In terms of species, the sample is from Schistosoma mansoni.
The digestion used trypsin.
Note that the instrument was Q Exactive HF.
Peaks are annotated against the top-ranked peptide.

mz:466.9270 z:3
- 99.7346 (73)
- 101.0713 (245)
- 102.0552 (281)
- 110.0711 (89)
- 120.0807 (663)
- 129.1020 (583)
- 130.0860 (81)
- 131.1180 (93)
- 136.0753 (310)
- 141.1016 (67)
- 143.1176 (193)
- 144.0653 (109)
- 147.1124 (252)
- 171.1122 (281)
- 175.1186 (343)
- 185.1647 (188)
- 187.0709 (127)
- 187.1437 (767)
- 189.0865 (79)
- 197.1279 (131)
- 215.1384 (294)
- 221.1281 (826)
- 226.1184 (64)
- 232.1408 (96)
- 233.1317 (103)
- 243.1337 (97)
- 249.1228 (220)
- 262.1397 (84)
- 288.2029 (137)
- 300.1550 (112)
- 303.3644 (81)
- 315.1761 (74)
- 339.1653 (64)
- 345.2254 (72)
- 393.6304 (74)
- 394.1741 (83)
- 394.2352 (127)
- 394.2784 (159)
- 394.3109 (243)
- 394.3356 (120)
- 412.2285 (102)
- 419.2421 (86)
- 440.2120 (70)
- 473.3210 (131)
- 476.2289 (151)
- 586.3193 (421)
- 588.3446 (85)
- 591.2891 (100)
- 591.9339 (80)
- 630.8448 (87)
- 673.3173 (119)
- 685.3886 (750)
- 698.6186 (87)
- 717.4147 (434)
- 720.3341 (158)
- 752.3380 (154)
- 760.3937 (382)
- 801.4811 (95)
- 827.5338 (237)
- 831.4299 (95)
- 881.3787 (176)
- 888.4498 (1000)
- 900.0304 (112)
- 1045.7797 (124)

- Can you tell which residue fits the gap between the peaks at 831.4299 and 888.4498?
  A gap of 57.0199 fits glycine (G), residue mass 57.0215.

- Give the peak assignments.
  175.1186 is y1, 232.1408 is y2, 345.2254 is y3, 473.3210 is y4, 588.3446 is y5, 760.3937 is y7, 831.4299 is y8, 888.4498 is y9, 171.1122 is b2, 143.1176 is a2, 101.0713 is imm(Q)

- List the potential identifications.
  1) LGVLQGAGDDKLGR (99%)

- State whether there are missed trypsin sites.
  Total missed: 1 (after K11).

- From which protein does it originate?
  Rho GTPase-activating protein 68F (A0A5K4F9V7), residues 154 to 167; number of other genes with the same peptide: 5.

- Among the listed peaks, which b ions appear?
  b2.